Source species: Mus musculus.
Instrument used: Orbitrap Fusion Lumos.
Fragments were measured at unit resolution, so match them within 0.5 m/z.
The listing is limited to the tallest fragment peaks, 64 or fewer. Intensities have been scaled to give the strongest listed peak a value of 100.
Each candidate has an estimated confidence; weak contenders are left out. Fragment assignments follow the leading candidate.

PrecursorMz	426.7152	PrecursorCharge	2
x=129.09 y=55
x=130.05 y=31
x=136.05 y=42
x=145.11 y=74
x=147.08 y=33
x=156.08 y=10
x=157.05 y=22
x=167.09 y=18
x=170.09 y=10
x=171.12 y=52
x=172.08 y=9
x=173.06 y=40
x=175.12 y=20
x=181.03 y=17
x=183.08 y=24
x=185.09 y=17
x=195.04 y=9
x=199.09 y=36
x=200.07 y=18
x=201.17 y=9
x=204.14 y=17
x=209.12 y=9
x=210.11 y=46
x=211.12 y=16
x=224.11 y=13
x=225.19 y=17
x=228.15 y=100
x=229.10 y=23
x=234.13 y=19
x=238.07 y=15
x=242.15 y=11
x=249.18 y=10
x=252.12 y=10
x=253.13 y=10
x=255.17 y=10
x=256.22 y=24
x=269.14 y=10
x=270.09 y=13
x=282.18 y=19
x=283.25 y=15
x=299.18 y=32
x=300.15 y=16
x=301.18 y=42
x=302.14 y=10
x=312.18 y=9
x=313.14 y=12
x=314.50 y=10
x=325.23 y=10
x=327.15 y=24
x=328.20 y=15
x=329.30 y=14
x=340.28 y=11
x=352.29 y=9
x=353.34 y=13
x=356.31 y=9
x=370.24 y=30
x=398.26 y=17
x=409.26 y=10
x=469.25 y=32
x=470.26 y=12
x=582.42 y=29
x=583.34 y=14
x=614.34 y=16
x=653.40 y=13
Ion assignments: 147.08 -> y1 +K, 204.14 -> y2 +G, 301.18 -> y3 +P, 173.06 -> b2 +TA, 129.09 -> y1-H2O, 370.24 -> y4-H3PO4, 469.25 -> y5-H3PO4, 582.42 -> y6-H3PO4, 653.40 -> y7-H3PO4, 145.11 -> a2, 470.26 -> y5-H3PO4 13C, 583.34 -> y6-H3PO4 13C
Plausible peptides: {"TALVS(+79.97)PGK": "99%"}
Elemental formula: C34H62N9O14P
Calculated mass: 851.4154 Da
Taxon: Mus musculus
Order not shown by the fragments: T1-A2, L3-S5